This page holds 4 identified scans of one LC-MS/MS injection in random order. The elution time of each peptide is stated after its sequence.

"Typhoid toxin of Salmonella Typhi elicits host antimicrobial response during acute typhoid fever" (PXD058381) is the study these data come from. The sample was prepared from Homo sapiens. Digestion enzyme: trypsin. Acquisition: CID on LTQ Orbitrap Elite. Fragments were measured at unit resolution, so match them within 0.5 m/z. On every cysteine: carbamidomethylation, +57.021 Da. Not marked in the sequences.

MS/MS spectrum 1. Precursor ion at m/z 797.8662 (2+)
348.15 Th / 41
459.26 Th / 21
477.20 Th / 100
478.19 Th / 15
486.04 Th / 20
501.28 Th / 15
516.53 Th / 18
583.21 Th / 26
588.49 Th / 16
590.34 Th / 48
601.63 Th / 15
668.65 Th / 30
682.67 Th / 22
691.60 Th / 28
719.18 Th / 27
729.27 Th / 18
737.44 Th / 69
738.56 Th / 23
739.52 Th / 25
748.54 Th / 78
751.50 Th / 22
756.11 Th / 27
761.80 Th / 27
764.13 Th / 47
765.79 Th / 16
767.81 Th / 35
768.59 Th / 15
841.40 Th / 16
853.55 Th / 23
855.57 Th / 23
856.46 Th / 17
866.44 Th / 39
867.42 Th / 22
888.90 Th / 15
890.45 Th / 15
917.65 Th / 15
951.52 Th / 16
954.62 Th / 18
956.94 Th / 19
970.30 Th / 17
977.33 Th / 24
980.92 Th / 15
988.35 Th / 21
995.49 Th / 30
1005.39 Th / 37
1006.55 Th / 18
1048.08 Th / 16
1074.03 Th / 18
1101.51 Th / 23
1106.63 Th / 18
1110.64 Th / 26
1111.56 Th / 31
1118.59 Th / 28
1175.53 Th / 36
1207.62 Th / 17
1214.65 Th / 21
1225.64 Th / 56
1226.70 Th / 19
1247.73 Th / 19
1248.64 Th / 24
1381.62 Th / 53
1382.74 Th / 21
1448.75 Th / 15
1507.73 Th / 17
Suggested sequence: VNK(fo)DDEEFIESNK (prob. 90%)
Fragment ions: 348.15 y3, 459.26 y4-H2O, 477.20 y4, 478.19 y4 M+1, 583.21 b5-NH3, 590.34 y5, 691.60 y11^2+, 729.27 b6, 737.44 y6, 738.56 y6 M+1, 748.54 y12^2+, 841.40 b7-NH3, 866.44 y7, 867.42 y7 M+1, 988.35 b8-NH3, 995.49 y8, 1005.39 b8, 1006.55 b8 M+1, 1101.51 b9-NH3, 1110.64 y9, 1118.59 b9, 1225.64 y10, 1226.70 y10 M+1, 1381.62 y11, 1382.74 y11 M+1, 1448.75 b12
Recorded at 43.2 min

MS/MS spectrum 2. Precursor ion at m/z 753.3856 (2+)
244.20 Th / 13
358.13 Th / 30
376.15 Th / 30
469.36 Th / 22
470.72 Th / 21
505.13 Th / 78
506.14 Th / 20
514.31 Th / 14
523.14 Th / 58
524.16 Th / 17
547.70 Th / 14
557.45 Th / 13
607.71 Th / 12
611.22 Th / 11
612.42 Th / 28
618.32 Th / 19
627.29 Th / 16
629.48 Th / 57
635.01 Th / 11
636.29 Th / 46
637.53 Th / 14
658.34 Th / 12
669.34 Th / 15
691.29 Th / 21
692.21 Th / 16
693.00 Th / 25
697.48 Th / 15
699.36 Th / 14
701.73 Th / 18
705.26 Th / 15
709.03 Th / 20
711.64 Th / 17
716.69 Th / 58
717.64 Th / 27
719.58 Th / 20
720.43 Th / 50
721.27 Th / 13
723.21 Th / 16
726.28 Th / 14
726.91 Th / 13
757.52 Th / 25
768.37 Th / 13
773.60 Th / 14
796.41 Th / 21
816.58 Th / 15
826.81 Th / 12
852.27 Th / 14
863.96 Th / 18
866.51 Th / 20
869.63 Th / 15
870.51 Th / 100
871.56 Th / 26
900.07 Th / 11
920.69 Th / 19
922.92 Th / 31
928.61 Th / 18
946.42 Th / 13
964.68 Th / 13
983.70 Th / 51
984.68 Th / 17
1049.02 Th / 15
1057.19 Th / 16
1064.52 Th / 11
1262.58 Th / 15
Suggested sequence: (fo)-YTTEIIKCPQPK (prob. 90%)
Fragment ions: 244.20 y2, 376.15 b3-H2O, 469.36 y4, 505.13 b4-H2O, 506.14 b4-H2O M+1, 523.14 b4, 524.16 b4 M+1, 612.42 y5-NH3, 618.32 b5-H2O, 629.48 y5, 636.29 b5, 757.52 y6, 870.51 y7, 871.56 y7 M+1, 983.70 y8, 984.68 y8 M+1, 1262.58 b10
Recorded at 52.6 min

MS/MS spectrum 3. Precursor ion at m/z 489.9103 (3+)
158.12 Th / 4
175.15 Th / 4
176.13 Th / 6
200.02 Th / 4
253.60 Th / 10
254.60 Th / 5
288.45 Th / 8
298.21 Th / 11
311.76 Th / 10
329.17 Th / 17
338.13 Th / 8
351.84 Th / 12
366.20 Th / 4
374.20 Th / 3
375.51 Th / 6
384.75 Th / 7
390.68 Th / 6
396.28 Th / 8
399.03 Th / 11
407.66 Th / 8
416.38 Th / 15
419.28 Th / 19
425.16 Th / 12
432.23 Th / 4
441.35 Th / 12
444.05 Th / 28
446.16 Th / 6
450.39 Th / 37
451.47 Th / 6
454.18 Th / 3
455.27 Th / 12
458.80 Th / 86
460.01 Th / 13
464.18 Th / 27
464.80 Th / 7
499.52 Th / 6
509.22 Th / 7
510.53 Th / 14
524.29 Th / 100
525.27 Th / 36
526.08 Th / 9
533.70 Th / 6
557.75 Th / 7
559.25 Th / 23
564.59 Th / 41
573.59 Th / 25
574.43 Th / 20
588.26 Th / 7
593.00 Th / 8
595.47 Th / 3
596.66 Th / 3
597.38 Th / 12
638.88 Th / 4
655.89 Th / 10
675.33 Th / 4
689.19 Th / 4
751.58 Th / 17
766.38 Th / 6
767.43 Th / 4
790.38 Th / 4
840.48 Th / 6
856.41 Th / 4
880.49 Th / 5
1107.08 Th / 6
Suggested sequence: (fo)-FFHKNEIWYR (prob. 85%); something else (prob. 15%)
Fragment ions: 158.12 y1-NH3, 175.15 y1, 176.13 b1, 338.13 y2, 351.84 b5^2+, 407.66 b6-NH3^2+ or b6-H2O^2+, 416.38 b6^2+, 464.18 b7-NH3^2+ or b7-H2O^2+, 524.29 y3, 525.27 y3 M+1, 564.59 y8-H2O^2+, 573.59 y8^2+, 588.26 b4, 766.38 y5, 880.49 y6
Recorded at 66.5 min

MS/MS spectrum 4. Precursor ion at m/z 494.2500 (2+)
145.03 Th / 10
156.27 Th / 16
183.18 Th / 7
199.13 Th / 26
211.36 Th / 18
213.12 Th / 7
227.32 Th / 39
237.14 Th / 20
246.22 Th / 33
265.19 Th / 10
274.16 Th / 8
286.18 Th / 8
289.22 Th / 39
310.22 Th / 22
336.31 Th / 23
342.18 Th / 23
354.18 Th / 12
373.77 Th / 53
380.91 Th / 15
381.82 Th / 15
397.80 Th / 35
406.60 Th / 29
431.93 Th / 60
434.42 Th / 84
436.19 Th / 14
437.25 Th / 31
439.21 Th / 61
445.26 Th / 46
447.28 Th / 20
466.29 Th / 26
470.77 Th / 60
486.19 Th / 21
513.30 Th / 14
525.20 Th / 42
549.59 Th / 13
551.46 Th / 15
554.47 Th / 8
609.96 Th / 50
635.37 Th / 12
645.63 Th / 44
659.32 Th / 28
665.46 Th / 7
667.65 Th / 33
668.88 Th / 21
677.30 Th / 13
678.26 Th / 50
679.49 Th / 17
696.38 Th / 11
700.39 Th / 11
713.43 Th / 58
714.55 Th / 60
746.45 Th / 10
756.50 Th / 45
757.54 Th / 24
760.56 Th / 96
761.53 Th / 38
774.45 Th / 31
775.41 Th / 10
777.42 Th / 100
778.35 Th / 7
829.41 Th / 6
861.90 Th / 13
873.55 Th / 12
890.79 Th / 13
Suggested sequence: PLVEDMQR (prob. 98%)
Fragment ions: 183.18 a2, 211.36 b2, 286.18 y2-NH3, 310.22 b3, 434.42 y3, 439.21 b4, 554.47 b5, 678.26 y5, 777.42 y6, 778.35 y6 M+1
Recorded at 87.0 min